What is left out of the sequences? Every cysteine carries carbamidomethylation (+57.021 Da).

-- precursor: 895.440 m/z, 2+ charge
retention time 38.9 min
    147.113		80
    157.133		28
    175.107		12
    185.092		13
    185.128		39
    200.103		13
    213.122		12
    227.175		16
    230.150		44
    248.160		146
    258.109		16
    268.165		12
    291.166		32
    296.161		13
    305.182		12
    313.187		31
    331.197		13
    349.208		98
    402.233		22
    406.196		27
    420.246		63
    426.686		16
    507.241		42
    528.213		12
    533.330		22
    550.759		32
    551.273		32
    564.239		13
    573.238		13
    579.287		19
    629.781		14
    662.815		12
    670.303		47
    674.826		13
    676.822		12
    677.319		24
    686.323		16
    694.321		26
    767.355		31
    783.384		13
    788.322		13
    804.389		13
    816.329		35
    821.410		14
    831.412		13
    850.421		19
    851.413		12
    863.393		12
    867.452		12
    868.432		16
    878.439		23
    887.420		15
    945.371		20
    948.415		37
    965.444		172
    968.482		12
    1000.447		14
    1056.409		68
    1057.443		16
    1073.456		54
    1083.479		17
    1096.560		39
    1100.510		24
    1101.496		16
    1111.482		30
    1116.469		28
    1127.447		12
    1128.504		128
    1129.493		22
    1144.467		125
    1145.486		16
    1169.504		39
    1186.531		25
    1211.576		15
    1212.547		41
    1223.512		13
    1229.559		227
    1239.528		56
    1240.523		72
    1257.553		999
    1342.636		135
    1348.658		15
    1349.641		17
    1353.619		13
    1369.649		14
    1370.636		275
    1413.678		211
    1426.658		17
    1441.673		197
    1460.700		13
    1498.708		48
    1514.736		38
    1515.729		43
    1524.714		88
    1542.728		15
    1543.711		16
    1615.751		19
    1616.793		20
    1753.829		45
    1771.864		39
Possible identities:
#1 IAQEHDRDYELATTK - 0.99
Modifications: none
Molecular formula: C76H120N22O28
Calculated monoisotopic mass: 1788.8642 Da
Intensity explained: 71%
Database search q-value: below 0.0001
Peak labels: b10 1257.553 | b11 1370.636 | a10 1229.559 | a12 1413.678 | b12 1441.673 | b8 965.444 | y2 248.160 | a11 1342.636 | b9 1128.504 | y3 349.208 | b13-H2O 1524.714 | y1 147.113 | b10-NH3 1240.523 | y4 420.246 | b10-H2O 1239.528 | y2-H2O 230.150 | b2 185.128 | y9 1096.560 | b8-NH3 948.415 | b3 313.187 | b9-NH3 1111.482 | a2 157.133 | int. YEL 406.196 | b6 694.321 | b11-NH3 2+ 677.319 | a9 1100.510 | y4-H2O 402.233 | y5 533.330 | b5 579.287 | b7 850.421 | int. QE 258.109 | y11 1348.658 | b13 1542.728 | y10 1211.576 | y3-H2O 331.197 | b3-NH3 296.161 | b11-NH3 1353.619 | y11 2+ 674.826 | int. RDYE 564.239 | int. AQ 200.103 | b11-H2O 2+ 676.822

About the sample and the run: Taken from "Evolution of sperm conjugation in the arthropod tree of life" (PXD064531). The digestion used trypsin. These spectra were measured on Orbitrap Fusion Lumos.